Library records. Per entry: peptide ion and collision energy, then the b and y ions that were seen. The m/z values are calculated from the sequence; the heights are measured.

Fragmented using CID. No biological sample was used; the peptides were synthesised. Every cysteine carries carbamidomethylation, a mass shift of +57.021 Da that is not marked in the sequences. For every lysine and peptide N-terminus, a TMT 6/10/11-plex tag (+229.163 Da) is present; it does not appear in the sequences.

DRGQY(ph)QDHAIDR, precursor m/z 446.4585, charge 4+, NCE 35
427.709: 100 [y7²⁺]
586.750: 39 [b7²⁺]
474.267: 36 [y4]
536.905: 33 [b11³⁺]
403.230: 27 [y3]
175.119: 11 [y1]
460.868: 11 [b9³⁺]
306.167: 10 [y5²⁺]
655.280: 6 [b8²⁺]
290.146: 5 [y2]
529.237: 5 [b6²⁺]
251.153: 4 [b2²⁺]
345.197: 4 [b1]
480.212: 4 [y11³⁺]
343.693: 3 [b4²⁺]
549.224: 3 [y8²⁺]
641.764: 3 [y10²⁺]
279.664: 2 [b3²⁺]
465.208: 2 [b5²⁺]
498.563: 2 [b10³⁺]
237.637: 1 [y4²⁺]
611.326: 1 [y5]
690.798: 1 [b9²⁺]

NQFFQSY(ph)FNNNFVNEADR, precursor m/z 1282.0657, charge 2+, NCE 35
1224.529: 100 [b7]
894.467: 18 [b5]
766.409: 14 [b4]
619.340: 11 [b3]
472.272: 10 [b2]
604.269: 9 [y5]
964.448: 9 [y8]
1192.534: 9 [y10]
1669.664: 9 [y13]
850.405: 8 [y7]
1078.491: 8 [y9]
1339.603: 8 [y11]
1485.640: 7 [b9]
703.337: 6 [y6]
981.499: 6 [b6]
1944.791: 6 [y15]
1371.597: 5 [b8]
1582.632: 5 [y12]
490.226: 4 [y4]
1599.683: 4 [b10]
1959.863: 4 [b13]
1713.726: 3 [b11]
1860.794: 3 [b12]
361.183: 2 [y3]
1110.463: 1 [y17²⁺]

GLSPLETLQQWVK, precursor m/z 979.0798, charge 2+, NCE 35
1470.852: 100 [y10]
826.487: 82 [b6]
487.308: 71 [b3]
661.423: 60 [y3]
1131.672: 58 [y7]
1296.736: 51 [b10]
1581.884: 51 [b12]
376.276: 49 [y1]
789.482: 44 [y4]
917.541: 41 [y5]
475.344: 40 [y2]
1168.677: 38 [b9]
1030.625: 36 [y6]
1557.884: 36 [y11]
1040.619: 35 [b8]
1260.715: 31 [y8]
697.445: 30 [b5]
1482.815: 29 [b11]
927.535: 26 [b7]
400.276: 22 [b2]
287.192: 7 [b1]
1373.799: 7 [y9]
584.361: 3 [b4]
1670.968: 3 [y12]
779.446: 2 [y11²⁺]
566.340: 1 [y7²⁺]
735.930: 1 [y10²⁺]